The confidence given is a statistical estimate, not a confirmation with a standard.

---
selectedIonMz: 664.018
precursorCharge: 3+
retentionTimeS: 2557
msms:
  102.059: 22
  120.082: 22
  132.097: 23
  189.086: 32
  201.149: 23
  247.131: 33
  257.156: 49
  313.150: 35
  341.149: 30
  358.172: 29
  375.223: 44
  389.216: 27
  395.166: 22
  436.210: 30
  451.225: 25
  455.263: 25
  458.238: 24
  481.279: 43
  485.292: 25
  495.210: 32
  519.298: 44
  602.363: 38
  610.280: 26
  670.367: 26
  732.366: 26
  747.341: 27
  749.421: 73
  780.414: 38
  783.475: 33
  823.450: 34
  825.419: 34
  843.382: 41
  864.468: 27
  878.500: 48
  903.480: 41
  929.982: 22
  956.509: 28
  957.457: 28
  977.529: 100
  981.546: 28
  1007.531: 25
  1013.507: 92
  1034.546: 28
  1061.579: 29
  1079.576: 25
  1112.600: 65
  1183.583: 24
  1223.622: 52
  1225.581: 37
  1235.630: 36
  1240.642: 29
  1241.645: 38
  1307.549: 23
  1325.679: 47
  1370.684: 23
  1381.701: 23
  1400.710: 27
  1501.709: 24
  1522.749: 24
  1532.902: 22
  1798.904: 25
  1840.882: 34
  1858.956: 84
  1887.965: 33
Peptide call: DTQLFHTIGVEFLNKDL [very strong, 99%]
Molecular formula: C91H140N22O28 | Calculated monoisotopic mass: 1989.0207 Da | Share of listed intensity explained: 50% | Bonds covered: 12 of 16 | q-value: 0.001 | Taxon: Homo sapiens | Observed mass: 1989.032 Da
Ions assigned:
y1 132.097
y2 247.131
y3 375.223
y5 602.363
y6 749.421
y8 977.529
y9 1034.546
y14(2+) 823.450
b4 458.238
b7 843.382
b8 956.509
b9 1013.507
b10 1112.600
b11 1241.645
b13 1501.709
b16 1858.956
b16(2+) 929.982
y6-17 732.366
y15-18(2+) 878.500
b7-18 825.419
b11-18 1223.622
b12-18 1370.684
b16-18 1840.882
a2 189.086
internal-NKD 358.172
internal-QLF 389.216
immonium F 120.082

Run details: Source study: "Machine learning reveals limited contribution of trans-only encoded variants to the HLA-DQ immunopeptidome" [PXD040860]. Source organism: Homo sapiens. Sample details: run type: fraction series; strain: IHW09052; material: HLA-homozygous B lymphoblastoid cells; medium: RPMI with 15% fetal bovine serum and sodium pyruvate; extract: HLA-DQ-bound peptides (SPVL3 antibody affinity eluate); fraction: RP-HPLC fraction 26. Digestion: none; peptides measured without protease treatment. Data acquired on TripleTOF 5600.